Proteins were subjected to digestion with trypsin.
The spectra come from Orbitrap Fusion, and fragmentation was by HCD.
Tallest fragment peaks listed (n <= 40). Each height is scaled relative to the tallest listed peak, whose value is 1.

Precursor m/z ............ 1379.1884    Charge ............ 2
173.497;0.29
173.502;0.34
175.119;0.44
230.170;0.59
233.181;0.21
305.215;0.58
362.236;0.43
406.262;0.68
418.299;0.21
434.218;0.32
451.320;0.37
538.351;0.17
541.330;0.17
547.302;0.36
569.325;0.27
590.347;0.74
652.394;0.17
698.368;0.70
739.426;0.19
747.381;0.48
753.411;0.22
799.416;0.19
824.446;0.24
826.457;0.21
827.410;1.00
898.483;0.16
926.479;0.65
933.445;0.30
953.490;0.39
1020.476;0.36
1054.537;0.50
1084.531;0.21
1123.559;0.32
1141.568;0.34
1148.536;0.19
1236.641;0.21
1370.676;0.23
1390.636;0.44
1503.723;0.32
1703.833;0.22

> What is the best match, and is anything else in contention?
* [TMTpro]-TYEEVQSIINQQSGEAEIC[Carbamidomethyl]VR - 99%

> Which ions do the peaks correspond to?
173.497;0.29 [?]
173.502;0.34 [?]
175.119;0.44 [y1]
230.170;0.59 [?]
233.181;0.21 [?]
305.215;0.58 [intact tag]
362.236;0.43 [?]
406.262;0.68 [b1]
418.299;0.21 [?]
434.218;0.32 [y3]
451.320;0.37 [?]
538.351;0.17 [?]
541.330;0.17 [a2]
547.302;0.36 [y4]
569.325;0.27 [b2]
590.347;0.74 [?]
652.394;0.17 [?]
698.368;0.70 [b3]
739.426;0.19 [?]
747.381;0.48 [y6]
753.411;0.22 [?]
799.416;0.19 [a4]
824.446;0.24 [?]
826.457;0.21 [?]
827.410;1.00 [b4]
898.483;0.16 [a5]
926.479;0.65 [b5]
933.445;0.30 [y8]
953.490;0.39 [?]
1020.476;0.36 [y9]
1054.537;0.50 [b6]
1084.531;0.21 [?]
1123.559;0.32 [b7-H2O]
1141.568;0.34 [b7]
1148.536;0.19 [y10]
1236.641;0.21 [b8-H2O]
1370.676;0.23 [precursor-NH3++]
1390.636;0.44 [y12]
1503.723;0.32 [y13]
1703.833;0.22 [y15]
Likely interfering peptide: [TMTpro]-GLDYAEMTATTLETESSNSK[TMTpro], charge 2, m/z 1378.69; its peaks: 451.320 (y1); 538.351 (y2); 590.347 (b3); 652.394 (y3); 739.426 (y4); 753.411 (b4); 824.446 (b5); 826.457 (y5); 953.490 (b6); 1084.531 (b7)